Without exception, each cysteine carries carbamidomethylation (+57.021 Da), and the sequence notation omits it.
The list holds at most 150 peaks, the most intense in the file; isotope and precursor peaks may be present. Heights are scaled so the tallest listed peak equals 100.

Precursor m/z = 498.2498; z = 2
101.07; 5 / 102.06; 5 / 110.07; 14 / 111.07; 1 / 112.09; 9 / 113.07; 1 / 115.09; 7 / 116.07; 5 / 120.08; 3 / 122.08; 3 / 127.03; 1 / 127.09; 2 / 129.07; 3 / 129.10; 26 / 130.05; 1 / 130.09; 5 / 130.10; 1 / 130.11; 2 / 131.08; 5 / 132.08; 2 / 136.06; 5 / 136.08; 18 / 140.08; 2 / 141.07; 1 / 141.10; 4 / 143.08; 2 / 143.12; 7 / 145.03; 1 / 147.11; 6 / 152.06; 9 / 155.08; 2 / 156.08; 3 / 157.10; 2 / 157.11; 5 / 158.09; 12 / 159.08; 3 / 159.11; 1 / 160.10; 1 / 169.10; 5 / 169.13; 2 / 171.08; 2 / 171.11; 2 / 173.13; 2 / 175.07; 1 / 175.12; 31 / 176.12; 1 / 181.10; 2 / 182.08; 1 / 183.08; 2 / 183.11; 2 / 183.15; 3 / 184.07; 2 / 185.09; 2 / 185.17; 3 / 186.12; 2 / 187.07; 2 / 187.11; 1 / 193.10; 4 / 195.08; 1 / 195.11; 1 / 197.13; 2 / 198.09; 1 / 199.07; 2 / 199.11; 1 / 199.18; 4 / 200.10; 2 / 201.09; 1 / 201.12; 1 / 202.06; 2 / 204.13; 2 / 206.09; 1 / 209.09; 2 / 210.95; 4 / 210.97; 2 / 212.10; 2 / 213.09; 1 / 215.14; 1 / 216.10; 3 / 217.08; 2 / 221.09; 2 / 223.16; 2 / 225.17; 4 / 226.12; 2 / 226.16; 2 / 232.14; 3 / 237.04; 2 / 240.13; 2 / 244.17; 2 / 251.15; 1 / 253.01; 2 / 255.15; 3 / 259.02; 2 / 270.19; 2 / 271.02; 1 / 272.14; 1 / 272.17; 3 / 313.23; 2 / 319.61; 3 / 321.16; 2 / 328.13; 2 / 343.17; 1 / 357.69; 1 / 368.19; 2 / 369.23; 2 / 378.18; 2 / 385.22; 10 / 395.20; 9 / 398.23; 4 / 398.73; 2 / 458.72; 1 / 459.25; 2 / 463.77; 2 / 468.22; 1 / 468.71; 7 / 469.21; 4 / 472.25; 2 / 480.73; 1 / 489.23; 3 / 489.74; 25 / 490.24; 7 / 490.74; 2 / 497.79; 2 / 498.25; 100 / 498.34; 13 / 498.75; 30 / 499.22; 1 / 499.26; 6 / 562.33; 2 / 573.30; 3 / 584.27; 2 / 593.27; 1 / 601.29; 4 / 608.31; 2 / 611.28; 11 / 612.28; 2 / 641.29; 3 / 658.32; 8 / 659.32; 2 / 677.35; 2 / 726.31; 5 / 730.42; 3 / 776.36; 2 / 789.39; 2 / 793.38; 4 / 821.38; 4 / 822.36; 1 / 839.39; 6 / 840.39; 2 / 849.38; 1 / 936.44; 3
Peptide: RLDSEGYR
Match confidence: confident
Mods: none
Precursor mass error: +1.8 ppm
Order taken from the database: none
Explained peaks: 102.06 imm E | 112.09 imm R-17 | 136.08 imm Y | 157.11 y1-18 | 158.09 y1-17 | 175.12 y1 | 176.12 y1 13C | 270.19 b2 | 321.16 y2-17 | 368.19 b3-17 | 378.18 y3-17 | 385.22 b3 | 395.20 y3 | 472.25 b4 | 489.74 prec-17(2+) | 490.24 prec-17(2+) 13C | 490.74 prec-17(2+) 13C2 | 498.25 prec(2+) | 498.75 prec(2+) 13C | 499.26 prec(2+) 13C2 | 573.30 a5 | 584.27 b5-17 | 593.27 y5-18 | 601.29 b5 | 611.28 y5 | 612.28 y5 13C | 641.29 b6-17 | 658.32 b6 | 659.32 b6 13C | 726.31 y6 | 793.38 a7 | 821.38 b7 | 822.36 y7-17 | 839.39 y7 | 840.39 y7 13C

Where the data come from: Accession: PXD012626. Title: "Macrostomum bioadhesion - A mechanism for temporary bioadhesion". In terms of species, the sample is from Macrostomum lignano. The study identifies the proteins behind temporary adhesion in the flatworm Macrostomum lignano. Adhesive footprints from intact and tail-amputated worms, deglycosylated tail tissue, and lectin PNA pull-downs with blocked-lectin controls were analysed by LC-MS/MS after digestion with different proteases. Conditions of this sample: strain: DV1. Protein digestion was performed with trypsin. Acquisition details: instrument Q Exactive, fragmentation HCD.